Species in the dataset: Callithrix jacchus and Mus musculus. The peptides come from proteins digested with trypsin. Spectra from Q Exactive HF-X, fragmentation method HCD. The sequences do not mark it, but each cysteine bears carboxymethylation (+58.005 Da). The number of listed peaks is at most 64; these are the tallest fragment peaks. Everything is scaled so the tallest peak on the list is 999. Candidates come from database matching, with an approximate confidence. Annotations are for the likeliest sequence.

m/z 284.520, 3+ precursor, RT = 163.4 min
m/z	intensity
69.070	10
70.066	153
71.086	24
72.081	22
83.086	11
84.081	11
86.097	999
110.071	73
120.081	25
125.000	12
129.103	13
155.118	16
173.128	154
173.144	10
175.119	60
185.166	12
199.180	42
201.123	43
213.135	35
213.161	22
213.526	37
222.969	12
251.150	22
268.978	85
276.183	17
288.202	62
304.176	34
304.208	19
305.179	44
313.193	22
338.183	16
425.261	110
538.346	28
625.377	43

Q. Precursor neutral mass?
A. It is 850.538 Da, since (m/z − 1.00728) × 3 gives that value.

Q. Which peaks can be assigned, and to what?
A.
175.12 → y1
288.20 → y2
425.26 → y3
213.14 → y3^2
538.35 → y4
625.38 → y5
313.19 → y5^2
199.18 → a2
173.13 → int(LS-CO)
201.12 → int(LS)
251.15 → int(LH)
338.18 → int(SLH)
86.10 → imm L/I
110.07 → imm H

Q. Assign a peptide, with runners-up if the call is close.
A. LLSLHLR (confidence 0.99)